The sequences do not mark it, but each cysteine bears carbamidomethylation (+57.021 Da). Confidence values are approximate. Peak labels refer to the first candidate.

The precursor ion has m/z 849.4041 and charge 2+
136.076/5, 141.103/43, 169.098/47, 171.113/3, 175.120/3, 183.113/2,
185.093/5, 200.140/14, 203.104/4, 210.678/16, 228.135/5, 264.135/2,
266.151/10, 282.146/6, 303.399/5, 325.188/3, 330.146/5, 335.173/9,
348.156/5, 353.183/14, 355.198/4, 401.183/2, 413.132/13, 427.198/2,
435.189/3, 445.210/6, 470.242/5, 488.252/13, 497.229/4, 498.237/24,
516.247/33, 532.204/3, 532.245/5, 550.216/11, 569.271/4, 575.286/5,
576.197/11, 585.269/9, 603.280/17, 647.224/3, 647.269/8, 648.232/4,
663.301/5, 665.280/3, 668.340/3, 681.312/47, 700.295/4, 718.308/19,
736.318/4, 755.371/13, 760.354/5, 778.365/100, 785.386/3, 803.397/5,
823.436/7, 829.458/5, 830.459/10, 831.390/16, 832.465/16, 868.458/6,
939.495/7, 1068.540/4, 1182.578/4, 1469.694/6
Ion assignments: 755.37 y7, 939.50 y9, 868.46 y8, 1469.69 y14, 136.08 Imm-Y, 569.27 y5, 1182.58 y11, 1068.54 y10, 668.34 y6, 175.12 y1
Assignment: DIGTENEAISVSGSYR
Estimated confidence: 90%
Runners-up: n/a
PTMs: none; Elemental formula: C70H112N20O29; Calculated mass: 1696.7904 Da; Precursor mass error: +1.9 ppm; Bonds covered: 9 of 15; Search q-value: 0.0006; Measured neutral mass: 1696.794 Da; Peptide ends: one end was not made by the enzyme

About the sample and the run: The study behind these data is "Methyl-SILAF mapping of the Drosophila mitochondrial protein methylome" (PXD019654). Biological source: Drosophila melanogaster. Peptides were generated by digestion with trypsin. Fragmentation was done with HCD.